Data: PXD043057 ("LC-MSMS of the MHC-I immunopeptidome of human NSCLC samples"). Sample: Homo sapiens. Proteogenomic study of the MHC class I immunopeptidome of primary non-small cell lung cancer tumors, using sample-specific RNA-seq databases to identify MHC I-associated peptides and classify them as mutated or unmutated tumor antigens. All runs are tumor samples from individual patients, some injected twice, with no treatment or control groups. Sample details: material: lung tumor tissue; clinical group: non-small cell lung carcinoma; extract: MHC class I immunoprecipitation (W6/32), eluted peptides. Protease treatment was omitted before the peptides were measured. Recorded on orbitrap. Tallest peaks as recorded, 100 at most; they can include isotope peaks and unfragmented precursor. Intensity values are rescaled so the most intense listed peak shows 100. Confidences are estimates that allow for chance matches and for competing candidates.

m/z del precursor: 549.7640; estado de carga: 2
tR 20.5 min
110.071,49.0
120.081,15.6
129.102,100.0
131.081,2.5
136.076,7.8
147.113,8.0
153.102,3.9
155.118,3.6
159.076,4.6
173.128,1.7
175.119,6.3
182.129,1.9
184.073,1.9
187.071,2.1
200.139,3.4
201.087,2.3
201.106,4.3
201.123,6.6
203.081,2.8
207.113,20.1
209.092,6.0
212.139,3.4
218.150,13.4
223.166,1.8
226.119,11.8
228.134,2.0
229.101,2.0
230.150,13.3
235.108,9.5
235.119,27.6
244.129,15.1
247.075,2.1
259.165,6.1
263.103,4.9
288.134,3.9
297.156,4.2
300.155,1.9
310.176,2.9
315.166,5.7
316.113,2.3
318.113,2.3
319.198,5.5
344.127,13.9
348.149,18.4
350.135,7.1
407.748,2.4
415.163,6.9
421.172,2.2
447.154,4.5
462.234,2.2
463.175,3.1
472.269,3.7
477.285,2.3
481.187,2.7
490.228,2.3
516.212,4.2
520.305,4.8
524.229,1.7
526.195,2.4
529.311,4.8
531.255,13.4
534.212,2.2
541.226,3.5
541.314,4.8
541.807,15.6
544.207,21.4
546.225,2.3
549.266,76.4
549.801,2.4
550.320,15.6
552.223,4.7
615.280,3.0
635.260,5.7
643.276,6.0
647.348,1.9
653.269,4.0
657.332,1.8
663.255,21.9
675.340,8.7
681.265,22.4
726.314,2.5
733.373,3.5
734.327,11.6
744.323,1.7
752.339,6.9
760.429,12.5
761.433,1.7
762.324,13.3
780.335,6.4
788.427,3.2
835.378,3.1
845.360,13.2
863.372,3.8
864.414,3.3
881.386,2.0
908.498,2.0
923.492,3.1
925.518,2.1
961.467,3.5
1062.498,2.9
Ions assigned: {"218.150": "y2", "319.198": "y3", "733.373": "y7", "864.414": "y8", "961.467": "y9", "235.119": "b2", "481.187": "b4", "552.223": "b5", "681.265": "b6", "780.335": "b7", "881.386": "b8", "200.139": "y2-18", "201.123": "y2-17", "348.149": "b3-18", "463.175": "b4-18", "534.212": "b5-18", "663.255": "b6-18", "762.324": "b7-18", "863.372": "b8-18", "524.229": "a5", "653.269": "a6", "752.339": "a7", "300.155": "internal-AEV", "316.113": "internal-DAE", "318.113": "internal-MDA", "344.127": "internal-PMD", "415.163": "internal-PMDA", "447.154": "internal-MDAE", "544.207": "internal-PMDAE", "643.276": "internal-PMDAEV", "110.071": "imm(H)"}
What it could be:
  HPMDAEVTKA: 99%
Mods: none
Chemical formula: C46H75N13O16S
Calculated mass: 1097.5175 Da
Error: -3.7 ppm
Explained intensity: 35%
Bonds covered: 8 of 9
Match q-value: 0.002
Protein's organism: Homo sapiens
Order taken from the database: K9-A10